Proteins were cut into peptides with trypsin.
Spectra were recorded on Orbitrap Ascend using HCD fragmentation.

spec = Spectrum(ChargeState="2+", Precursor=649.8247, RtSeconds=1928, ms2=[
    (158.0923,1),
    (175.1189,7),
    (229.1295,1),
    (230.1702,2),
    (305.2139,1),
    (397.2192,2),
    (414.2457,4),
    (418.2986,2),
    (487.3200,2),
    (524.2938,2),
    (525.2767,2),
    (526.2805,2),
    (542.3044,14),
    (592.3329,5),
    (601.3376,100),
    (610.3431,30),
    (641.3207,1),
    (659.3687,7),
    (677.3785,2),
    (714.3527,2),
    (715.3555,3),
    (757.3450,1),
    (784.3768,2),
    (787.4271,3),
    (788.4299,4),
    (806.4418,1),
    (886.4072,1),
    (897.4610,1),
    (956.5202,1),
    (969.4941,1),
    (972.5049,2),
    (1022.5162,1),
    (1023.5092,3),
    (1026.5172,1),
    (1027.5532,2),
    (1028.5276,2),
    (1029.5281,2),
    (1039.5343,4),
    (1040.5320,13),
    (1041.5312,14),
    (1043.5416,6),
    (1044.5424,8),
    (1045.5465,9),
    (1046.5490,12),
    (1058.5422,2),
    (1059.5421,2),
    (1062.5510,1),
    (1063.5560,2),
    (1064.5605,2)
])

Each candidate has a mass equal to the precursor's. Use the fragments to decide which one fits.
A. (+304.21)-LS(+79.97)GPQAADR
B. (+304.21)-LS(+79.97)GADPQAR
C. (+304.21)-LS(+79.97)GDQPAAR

C - (+304.21)-LS(+79.97)GDQPAAR.

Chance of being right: 0.99
Assigned peaks: 158.09 is y1-NH3, 175.12 is y1, 229.13 is y2-NH3, 305.21 is intact tag, 397.22 is y4-NH3, 414.25 is y4, 418.30 is b1, 487.32 is b2-H3PO4, 525.28 is y5-NH3, 542.30 is y5, 659.37 is b4-H3PO4, 714.35 is y7, 757.35 is b4, 787.43 is b5-H3PO4